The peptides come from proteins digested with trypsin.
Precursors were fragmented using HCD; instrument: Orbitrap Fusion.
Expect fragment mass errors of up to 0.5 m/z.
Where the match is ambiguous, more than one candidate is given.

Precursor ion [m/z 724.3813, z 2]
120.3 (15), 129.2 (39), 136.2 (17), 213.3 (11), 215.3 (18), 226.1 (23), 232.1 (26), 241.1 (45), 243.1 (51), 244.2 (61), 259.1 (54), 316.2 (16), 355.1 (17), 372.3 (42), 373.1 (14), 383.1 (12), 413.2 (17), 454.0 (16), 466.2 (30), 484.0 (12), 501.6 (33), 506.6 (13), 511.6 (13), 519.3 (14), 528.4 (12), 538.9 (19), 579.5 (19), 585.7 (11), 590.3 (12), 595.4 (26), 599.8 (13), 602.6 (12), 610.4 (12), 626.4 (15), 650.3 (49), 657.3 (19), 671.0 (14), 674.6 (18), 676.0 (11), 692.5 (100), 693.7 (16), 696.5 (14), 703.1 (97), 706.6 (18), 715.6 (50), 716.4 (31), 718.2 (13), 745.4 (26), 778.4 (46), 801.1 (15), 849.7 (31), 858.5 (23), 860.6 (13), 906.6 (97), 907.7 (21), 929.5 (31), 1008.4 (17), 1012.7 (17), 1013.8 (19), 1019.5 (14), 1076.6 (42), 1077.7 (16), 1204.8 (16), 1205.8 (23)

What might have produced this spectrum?
IEEGLGAQALYAGR (prob. 99%)

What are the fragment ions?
{"232.1": "y2", "466.2": "y4", "579.5": "y5", "650.3": "y6", "778.4": "y7", "849.7": "y8", "906.6": "y9", "454.0": "y9 2+", "1019.5": "y10", "1076.6": "y11", "538.9": "y11 2+", "1205.8": "y12", "243.1": "b2", "372.3": "b3", "215.3": "a2", "715.6": "precursor-H2O 2+", "136.2": "immonium Y", "373.1": "b3 M+1", "907.7": "y9 M+1", "1077.7": "y11 M+1"}